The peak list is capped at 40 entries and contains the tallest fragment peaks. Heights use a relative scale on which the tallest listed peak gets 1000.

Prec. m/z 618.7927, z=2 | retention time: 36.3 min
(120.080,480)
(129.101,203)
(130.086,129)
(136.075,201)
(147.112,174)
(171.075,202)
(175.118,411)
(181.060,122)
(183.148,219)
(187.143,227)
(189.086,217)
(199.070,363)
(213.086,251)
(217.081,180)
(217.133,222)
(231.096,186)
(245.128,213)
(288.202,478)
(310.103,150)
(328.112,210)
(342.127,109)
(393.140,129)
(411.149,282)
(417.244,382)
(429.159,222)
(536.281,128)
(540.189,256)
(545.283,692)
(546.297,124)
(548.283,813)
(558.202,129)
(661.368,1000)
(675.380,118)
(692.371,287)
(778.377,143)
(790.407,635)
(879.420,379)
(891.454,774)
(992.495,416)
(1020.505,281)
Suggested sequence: ESETELMELR
Estimated probability: 0.99
Next best: -
Matched intensity: 54%; Bonds covered: 8 of 9; Observed mass: 1235.571 Da
Assigned peaks:
175.118,y1
288.202,y2
417.244,y3
548.283,y4
661.368,y5
790.407,y6
891.454,y7
1020.505,y8
217.081,b2
199.070,b2-H2O
328.112,b3-H2O
429.159,b4-H2O
558.202,b5-H2O
189.086,a2
213.086,int(ET-H2O)
231.096,int(ET)

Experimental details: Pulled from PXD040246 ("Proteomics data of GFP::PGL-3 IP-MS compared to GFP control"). The analysed material came from Caenorhabditis elegans. Conditions of this sample: material: embryos; treatment: heat stress (26 °C); extract: GFP-Trap immunoprecipitation. The protease used was trypsin. Fragmentation was carried out by HCD, with Orbitrap Exploris 480 as the instrument.